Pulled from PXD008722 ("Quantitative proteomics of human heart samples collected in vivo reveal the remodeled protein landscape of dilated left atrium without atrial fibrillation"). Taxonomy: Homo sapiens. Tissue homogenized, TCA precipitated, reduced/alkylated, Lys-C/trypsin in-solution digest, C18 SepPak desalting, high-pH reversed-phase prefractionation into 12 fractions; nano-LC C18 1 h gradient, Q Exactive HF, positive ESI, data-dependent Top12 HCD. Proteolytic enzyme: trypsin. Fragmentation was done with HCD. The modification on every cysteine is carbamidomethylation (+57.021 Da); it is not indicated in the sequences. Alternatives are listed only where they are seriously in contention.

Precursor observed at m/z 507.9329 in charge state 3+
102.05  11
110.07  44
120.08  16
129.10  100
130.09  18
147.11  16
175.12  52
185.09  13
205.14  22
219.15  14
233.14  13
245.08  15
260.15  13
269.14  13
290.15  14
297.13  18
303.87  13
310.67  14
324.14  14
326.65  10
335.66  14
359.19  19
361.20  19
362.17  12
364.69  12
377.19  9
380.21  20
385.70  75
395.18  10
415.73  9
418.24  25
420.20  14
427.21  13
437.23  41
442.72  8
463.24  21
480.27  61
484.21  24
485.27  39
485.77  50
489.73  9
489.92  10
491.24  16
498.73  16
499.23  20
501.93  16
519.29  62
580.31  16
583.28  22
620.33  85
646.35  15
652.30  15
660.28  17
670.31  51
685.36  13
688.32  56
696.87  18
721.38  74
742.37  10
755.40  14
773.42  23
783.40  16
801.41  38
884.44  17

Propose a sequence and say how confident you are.
ETDRVSITTTKDR, 99%

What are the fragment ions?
[(102.05, "a1"), (175.12, "y1"), (260.15, "y4^2"), (290.15, "y2"), (310.67, "y5^2"), (335.66, "b6-H2O^2"), (361.20, "y6^2"), (418.24, "y3"), (442.72, "b8-H2O^2"), (484.21, "b4-H2O"), (501.93, "p-H2O^3"), (519.29, "y4"), (583.28, "b5-H2O"), (620.33, "y5"), (646.35, "y11^2"), (670.31, "b6-H2O"), (688.32, "b6"), (696.87, "y12^2"), (721.38, "y6"), (783.40, "b7-H2O"), (801.41, "b7"), (884.44, "b8-H2O")]

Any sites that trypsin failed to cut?
Count: 2. Location: after R4 and K11.

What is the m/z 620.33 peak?
The signal at m/z 620.33 is annotated y5: the last 5 residues (TTKDR), charge 1+.

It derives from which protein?
Titin (TTN, Q8WZ42), residues 29617 to 29629.